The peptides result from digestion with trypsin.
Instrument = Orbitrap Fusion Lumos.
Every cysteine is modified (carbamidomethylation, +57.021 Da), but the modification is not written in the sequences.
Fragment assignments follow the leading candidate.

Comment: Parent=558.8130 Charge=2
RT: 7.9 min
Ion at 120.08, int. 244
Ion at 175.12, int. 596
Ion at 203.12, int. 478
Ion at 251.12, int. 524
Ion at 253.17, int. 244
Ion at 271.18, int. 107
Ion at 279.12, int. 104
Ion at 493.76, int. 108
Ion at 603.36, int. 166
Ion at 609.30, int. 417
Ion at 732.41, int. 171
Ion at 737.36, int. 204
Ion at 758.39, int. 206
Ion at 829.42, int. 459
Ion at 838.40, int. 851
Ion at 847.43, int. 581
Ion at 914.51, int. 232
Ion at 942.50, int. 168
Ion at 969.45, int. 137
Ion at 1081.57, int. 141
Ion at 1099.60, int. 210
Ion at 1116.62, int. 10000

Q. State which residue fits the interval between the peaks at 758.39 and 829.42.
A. The step is 71.03; alanine (A) has residue mass 71.04 and matches it.

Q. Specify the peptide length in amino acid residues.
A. Residue count: 9.

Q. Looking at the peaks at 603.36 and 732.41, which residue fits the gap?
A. Taking the difference yields 129.05, in agreement with glutamate (E), residue mass 129.04.

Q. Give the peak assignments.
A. 175.12 y1 | 253.17 b2-17 | 271.18 y2-17 | 493.76 y8-17^2 | 603.36 y5 | 732.41 y6 | 758.39 b6 | 829.42 b7 | 847.43 y7 | 914.51 a8 | 942.50 b8 | 1116.62 p

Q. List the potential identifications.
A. LRDEIMALR
Assignment confidence: 0.99
Runners-up: -

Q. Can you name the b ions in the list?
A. b6, b7 and b8.

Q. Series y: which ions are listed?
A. y1, y5, y6 and y7.

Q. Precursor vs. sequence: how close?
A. theoretical_mz=558.8133; error=-0.6 ppm.